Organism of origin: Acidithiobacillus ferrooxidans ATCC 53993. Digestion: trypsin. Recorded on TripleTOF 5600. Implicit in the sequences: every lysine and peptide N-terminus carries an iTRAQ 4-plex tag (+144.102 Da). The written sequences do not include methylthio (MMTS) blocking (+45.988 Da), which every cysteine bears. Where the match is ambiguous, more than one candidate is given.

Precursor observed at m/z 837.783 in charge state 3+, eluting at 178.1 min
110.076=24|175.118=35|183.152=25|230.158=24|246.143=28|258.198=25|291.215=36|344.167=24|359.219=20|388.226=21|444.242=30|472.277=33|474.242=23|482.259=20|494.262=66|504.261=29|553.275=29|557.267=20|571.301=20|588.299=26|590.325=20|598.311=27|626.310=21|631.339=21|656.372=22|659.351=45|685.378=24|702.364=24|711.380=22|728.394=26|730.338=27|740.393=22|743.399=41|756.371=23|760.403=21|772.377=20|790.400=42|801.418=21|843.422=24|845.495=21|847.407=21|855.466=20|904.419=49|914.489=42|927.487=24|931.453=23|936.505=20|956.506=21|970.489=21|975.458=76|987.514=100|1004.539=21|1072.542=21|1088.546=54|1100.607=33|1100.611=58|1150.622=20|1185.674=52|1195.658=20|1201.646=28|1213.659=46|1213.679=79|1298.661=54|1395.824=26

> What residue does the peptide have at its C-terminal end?
R (arginine).

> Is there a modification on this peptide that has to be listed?
No, none to report.

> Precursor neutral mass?
2510.327 Da; that is (m/z − 1.00728) times 3.

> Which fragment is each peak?
  175.118 y1
  588.299 y5
  659.351 y6
  790.400 y7
  904.419 y8
  975.458 y9
  1088.546 y10
  1201.646 y11
  258.198 b1
  987.514 b7
  494.262 b7^2+
  1100.607 b8
  1213.679 b9
  772.377 y7-18
  855.466 b6-17
  970.489 b7-17
  1195.658 b9-18

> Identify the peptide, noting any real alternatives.
ITIDREDLLPILANMANIADR (prob. 0.99)

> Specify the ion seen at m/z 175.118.
The ion at m/z 175.118 is y1, corresponding to the last residue (R), charge 1+.